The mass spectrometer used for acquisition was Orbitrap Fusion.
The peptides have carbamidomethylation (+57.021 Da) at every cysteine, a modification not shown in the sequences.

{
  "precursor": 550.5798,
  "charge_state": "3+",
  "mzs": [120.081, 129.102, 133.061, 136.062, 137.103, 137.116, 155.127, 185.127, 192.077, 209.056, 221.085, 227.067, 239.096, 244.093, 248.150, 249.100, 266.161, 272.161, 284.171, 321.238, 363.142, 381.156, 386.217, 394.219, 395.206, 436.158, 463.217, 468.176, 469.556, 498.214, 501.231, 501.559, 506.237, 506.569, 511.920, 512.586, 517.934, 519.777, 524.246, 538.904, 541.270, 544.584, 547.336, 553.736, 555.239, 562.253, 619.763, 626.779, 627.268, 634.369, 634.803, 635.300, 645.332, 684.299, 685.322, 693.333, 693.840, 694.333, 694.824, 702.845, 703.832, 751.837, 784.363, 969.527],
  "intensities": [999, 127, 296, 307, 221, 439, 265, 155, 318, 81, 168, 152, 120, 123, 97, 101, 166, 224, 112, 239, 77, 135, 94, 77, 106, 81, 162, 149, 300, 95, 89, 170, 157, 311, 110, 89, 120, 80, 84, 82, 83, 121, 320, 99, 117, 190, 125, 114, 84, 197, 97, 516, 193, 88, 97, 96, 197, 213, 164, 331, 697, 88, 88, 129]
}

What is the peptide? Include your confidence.
* DQHFR[Label:13C(6)15N(4)]GDNEEQEK[Label:13C(6)15N(2)] - 99%

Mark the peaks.
- y1, 155.127
- y2, 284.171
- y4, 541.270
- y6, 784.363
- y10(2+), 635.300
- y11(2+), 703.832
- y11(3+), 469.556
- b2, 244.093
- b3, 381.156
- b5, 694.333
- b9(2+), 555.239
- b10(2+), 619.763
- y1-H2O, 137.116
- y2-H2O, 266.161
- y3-H2O, 394.219
- y3-NH3, 395.206
- y4-NH3, 524.246
- y10-NH3(2+), 626.779
- y11-H2O(2+), 694.824
- b2-NH3, 227.067
- b3-H2O, 363.142
- prec-H2O(3+), 544.584
- imm(F), 120.081